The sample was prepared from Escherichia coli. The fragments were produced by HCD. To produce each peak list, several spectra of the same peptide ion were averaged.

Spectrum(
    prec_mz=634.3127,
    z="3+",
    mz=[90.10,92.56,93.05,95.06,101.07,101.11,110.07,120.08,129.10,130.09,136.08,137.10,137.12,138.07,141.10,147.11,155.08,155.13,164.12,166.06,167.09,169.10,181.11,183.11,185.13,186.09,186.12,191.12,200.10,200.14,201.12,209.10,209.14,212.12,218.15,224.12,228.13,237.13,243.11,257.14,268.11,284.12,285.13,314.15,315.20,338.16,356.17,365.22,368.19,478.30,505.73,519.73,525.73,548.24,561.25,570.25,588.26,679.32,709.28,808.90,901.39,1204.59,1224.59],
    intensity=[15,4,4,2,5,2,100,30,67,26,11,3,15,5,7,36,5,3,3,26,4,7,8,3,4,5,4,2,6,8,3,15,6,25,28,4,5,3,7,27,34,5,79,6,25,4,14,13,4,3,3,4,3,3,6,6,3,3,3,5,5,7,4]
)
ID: FHAGANVGCGRDHTLFAK
Reliability: 0.90
Formula: C83H125N27O23S
Calculated monoisotopic mass: 1899.9162 Da
Matched intensity: 64%
Source protein: Large ribosomal subunit protein bL27 (rpmA, P0A7L8)
Protein positions: 45-62
Species: Escherichia coli
Stretches of unproven order: F1-H2, G4-V7, G8-T14
Interpreted peaks: y1 +K (147.11), y2 +A (218.15), y3 +F (365.22), y3^2 (183.11), y4 +L (478.30), y11 (1204.59), y16^2 (808.90), b2 +FH (285.13), b3 +A (356.17), y1-H2O (129.10), y1-NH3 (130.09), y2-H2O (200.14), y2-NH3 (201.12), b3-H2O (338.16), a2 (257.14), int(HA-CO) (181.11), int(AN) (186.09), int(AGA) (200.10), int(HA) (209.10), int(GAN) (243.11), int(AGAN) (314.15), immonium K (101.11), immonium H (110.07), immonium F (120.08)